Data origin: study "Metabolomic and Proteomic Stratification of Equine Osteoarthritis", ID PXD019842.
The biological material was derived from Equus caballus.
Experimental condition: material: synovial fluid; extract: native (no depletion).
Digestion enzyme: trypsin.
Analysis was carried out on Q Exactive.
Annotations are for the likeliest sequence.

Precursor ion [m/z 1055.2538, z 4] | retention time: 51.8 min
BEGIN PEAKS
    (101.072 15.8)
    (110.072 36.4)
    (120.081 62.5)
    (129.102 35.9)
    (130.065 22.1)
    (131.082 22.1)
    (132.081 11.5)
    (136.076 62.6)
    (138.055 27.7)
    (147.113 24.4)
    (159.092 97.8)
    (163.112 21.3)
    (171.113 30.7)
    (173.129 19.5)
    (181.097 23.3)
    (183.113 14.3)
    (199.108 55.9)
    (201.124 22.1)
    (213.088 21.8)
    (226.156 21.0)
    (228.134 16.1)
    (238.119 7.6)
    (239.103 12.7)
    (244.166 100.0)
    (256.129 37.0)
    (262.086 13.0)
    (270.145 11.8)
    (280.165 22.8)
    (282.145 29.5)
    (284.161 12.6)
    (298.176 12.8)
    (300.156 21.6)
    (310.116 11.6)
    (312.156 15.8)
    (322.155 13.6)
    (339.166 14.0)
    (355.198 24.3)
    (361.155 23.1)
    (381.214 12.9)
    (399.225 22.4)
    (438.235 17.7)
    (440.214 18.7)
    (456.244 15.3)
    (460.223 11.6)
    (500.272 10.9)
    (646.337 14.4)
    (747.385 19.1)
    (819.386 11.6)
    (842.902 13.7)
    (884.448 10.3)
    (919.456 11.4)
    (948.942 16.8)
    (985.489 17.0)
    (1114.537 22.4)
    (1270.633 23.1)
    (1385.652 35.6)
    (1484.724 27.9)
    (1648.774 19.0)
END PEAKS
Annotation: none
Putative peptide: unknown